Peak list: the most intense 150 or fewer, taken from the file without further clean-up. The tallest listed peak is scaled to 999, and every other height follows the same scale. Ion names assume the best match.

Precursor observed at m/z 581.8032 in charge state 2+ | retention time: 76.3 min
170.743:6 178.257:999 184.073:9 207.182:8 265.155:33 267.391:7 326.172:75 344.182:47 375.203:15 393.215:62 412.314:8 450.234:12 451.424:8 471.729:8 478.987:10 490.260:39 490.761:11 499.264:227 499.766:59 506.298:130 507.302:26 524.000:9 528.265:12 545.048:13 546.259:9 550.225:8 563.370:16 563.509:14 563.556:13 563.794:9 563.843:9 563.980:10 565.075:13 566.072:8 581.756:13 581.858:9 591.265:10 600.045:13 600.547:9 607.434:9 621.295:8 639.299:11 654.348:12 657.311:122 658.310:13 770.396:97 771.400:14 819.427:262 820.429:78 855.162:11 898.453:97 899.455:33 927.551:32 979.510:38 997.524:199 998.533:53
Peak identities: y2+ = 265.155 | y3+ = 393.215 | y4+ = 506.298 | y7+ = 819.427 | b3+ = 344.182 | b5+ = 528.265 | b6+ = 657.311 | b7+ = 770.396 | b8+ = 898.453 | b9+ = 997.524 | y3-H2O+ = 375.203 | b3-H2O+ = 326.172 | b6-H2O+ = 639.299 | b9-H2O+ = 979.510 | internal PSEIQV = 654.348 | y4+ isotope = 507.302 | b6+ isotope = 658.310 | b7+ isotope = 771.400 | y7+ isotope = 820.429 | b8+ isotope = 899.455 | b9+ isotope = 998.533
Shortlist:
1. ETIPSEIQVF	very strong
Modifications: none | Theoretical neutral mass: 1161.5918 Da | Error: +0.1 ppm | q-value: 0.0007 | Protein: 2'-5'-oligoadenylate synthase-like protein (OASL, Q15646) | Organism: Homo sapiens | Observed mass: 1161.592 Da | Stretches of unproven order: E1-I3, P4-S5

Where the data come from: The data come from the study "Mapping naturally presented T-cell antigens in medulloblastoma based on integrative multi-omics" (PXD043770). This one is from Homo sapiens. Sample conditions: material: brain tumor tissue; clinical group: medulloblastoma; extract: HLA class I immunoprecipitation (W6/32). The peptides were not produced by a protease digestion step. The instrument was Orbitrap Fusion Lumos, and the fragmentation method was CID.